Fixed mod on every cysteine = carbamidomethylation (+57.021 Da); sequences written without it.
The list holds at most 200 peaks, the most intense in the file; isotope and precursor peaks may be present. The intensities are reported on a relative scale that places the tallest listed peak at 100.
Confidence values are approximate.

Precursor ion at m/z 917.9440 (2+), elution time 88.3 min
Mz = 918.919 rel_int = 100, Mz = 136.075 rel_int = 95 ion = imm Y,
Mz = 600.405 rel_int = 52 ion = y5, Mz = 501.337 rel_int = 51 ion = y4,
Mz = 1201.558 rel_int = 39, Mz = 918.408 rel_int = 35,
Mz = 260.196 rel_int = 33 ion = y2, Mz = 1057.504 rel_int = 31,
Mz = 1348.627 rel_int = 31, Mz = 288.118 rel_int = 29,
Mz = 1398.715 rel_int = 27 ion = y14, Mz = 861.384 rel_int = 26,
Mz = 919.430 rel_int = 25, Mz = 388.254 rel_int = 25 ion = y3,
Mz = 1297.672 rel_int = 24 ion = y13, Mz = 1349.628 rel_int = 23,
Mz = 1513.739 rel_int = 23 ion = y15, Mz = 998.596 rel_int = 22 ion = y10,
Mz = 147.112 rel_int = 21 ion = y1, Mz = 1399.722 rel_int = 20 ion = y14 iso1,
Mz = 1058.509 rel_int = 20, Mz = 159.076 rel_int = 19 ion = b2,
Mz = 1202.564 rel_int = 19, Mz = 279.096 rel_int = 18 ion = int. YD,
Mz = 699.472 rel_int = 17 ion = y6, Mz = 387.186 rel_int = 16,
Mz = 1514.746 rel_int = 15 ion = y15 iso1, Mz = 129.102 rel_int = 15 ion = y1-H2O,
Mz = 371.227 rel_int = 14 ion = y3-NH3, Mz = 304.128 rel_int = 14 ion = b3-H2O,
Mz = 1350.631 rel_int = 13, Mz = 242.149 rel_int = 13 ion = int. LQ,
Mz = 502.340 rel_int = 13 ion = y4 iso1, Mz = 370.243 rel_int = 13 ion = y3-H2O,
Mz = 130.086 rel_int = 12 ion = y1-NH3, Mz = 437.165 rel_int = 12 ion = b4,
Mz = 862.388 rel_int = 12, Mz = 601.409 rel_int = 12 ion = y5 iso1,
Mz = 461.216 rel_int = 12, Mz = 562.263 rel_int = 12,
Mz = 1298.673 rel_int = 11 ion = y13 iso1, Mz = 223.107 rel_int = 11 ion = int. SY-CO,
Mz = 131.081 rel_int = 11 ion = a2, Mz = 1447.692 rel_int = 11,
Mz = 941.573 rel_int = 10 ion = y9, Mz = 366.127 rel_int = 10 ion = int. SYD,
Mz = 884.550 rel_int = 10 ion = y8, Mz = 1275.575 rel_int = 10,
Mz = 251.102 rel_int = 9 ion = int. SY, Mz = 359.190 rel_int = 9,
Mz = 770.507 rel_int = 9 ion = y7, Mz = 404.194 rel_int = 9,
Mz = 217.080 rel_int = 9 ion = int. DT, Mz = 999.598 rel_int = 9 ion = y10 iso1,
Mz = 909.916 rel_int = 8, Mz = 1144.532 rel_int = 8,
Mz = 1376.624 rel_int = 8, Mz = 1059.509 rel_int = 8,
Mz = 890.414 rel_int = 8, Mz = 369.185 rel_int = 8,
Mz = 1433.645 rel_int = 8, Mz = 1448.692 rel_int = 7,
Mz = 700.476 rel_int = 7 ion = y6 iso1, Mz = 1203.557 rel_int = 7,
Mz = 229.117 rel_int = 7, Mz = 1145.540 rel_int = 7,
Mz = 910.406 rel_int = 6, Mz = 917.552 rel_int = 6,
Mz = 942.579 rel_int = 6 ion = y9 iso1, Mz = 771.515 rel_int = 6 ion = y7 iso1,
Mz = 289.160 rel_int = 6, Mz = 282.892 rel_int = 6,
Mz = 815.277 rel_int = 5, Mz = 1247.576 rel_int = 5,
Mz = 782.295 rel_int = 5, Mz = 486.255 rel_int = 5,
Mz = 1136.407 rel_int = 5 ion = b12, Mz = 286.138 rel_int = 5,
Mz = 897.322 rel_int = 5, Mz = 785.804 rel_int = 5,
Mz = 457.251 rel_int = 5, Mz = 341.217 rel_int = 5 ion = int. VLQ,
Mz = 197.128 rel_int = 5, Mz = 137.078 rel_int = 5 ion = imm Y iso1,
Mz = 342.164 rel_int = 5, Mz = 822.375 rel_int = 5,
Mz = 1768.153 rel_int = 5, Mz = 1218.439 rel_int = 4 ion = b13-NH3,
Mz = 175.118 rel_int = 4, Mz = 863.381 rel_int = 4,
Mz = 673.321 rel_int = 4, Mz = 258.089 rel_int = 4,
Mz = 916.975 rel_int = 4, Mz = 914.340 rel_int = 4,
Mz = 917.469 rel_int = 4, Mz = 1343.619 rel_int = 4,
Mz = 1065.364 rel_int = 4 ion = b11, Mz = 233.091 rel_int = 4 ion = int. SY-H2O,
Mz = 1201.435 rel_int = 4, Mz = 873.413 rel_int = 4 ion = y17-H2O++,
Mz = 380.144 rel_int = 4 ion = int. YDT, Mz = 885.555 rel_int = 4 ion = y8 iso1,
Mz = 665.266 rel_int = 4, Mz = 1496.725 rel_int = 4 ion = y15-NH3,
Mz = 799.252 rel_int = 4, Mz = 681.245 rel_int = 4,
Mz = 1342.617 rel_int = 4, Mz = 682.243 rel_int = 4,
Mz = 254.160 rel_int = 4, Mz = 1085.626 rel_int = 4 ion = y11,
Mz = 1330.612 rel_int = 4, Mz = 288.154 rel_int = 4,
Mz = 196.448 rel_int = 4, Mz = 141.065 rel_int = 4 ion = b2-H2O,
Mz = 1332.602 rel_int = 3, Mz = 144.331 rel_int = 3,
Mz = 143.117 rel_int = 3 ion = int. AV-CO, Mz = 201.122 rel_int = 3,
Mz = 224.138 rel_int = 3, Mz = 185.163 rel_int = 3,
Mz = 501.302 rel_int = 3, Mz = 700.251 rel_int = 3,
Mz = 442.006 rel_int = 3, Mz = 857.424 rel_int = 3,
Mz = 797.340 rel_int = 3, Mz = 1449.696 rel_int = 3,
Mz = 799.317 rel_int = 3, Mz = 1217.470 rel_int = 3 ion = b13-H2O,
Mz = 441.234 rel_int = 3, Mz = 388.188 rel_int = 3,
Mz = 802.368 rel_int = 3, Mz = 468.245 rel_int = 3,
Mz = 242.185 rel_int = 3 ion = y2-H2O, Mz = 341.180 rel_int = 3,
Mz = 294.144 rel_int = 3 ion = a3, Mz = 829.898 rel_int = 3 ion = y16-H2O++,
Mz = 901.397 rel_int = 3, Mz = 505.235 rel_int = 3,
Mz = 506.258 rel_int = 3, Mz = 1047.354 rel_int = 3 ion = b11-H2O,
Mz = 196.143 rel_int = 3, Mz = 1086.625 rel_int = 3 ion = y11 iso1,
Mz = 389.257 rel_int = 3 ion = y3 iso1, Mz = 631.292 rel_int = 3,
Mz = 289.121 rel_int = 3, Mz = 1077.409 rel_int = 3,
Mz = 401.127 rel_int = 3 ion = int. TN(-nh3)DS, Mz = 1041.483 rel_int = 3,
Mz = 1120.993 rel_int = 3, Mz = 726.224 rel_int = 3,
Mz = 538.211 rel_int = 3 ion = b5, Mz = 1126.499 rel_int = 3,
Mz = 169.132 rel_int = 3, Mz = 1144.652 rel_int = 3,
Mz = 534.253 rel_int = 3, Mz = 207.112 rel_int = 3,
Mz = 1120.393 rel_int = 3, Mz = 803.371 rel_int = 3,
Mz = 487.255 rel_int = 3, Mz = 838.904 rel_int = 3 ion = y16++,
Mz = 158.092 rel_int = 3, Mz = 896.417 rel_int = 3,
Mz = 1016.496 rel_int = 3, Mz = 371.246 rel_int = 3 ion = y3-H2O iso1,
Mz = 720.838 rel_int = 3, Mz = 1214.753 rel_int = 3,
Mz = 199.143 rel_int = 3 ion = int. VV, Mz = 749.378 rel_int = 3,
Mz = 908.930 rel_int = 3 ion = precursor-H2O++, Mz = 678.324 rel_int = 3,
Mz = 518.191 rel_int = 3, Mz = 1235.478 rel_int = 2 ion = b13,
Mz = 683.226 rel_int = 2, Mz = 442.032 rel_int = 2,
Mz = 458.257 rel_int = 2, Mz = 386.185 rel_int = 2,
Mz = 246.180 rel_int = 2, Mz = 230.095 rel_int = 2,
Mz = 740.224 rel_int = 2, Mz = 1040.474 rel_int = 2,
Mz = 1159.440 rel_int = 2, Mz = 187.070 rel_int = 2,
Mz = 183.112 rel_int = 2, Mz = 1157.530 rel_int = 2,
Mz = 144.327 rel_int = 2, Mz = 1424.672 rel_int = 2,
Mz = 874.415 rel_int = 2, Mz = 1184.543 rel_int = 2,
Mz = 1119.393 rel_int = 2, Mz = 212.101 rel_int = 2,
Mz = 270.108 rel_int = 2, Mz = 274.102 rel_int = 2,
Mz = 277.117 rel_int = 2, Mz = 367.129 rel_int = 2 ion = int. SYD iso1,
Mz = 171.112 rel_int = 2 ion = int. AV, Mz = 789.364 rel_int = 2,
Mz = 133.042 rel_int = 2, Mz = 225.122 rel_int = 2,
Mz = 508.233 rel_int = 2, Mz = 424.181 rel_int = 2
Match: ASYDTN(-nh3)DSGGNAVVLQLK (75%)

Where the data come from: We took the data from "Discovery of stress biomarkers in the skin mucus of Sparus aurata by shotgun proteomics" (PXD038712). The biological source of the sample is Sparus aurata. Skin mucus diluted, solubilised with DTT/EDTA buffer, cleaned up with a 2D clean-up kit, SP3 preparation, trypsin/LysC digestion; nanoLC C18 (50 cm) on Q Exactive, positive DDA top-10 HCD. The sample: material: skin mucus; treatment: hypoxia. enzyme=trypsin. Instrument | Q Exactive.